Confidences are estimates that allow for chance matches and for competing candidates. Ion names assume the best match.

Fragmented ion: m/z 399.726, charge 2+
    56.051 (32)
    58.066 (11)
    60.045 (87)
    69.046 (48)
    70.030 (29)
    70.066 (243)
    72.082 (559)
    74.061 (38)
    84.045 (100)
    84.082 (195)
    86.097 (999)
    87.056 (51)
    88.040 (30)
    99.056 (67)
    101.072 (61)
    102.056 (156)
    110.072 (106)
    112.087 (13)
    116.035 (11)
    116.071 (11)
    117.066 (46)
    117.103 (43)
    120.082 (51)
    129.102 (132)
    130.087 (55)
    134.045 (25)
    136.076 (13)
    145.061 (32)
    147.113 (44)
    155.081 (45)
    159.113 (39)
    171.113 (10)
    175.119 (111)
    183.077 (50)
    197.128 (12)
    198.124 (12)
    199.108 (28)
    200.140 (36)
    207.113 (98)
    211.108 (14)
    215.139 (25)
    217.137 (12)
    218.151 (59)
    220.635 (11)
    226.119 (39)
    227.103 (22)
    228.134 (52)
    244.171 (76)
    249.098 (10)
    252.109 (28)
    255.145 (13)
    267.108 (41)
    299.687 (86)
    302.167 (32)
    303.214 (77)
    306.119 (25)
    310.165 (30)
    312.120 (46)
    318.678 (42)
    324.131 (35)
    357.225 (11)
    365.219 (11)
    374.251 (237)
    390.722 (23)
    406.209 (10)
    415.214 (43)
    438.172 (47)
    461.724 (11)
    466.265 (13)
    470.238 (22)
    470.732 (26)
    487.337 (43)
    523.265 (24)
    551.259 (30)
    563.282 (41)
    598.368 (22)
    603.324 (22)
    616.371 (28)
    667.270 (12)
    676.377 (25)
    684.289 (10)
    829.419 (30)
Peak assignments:
175.12,y1
303.21,y2
374.25,y3
487.34,y4
244.17,y4 2+
183.08,b2
312.12,b3
357.23,y3-NH3
598.37,y5-H2O
299.69,y5-H2O 2+
84.05,a1
155.08,a2
390.72,precursor-H2O 2+
84.08,imm K-NH3
86.10,imm L/I
101.07,imm Q
102.06,imm E
112.09,imm R-NH3
Best hit: (-17.03)-QAELAKR
Match confidence: 0.98
Intensity explained: 45%; Bond coverage: 5 of 6; Observed mass: 797.437 Da; Stretches of unproven order: Q1-A2

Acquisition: Proteolytic enzyme: trypsin. These are HCD spectra acquired on Q Exactive HF.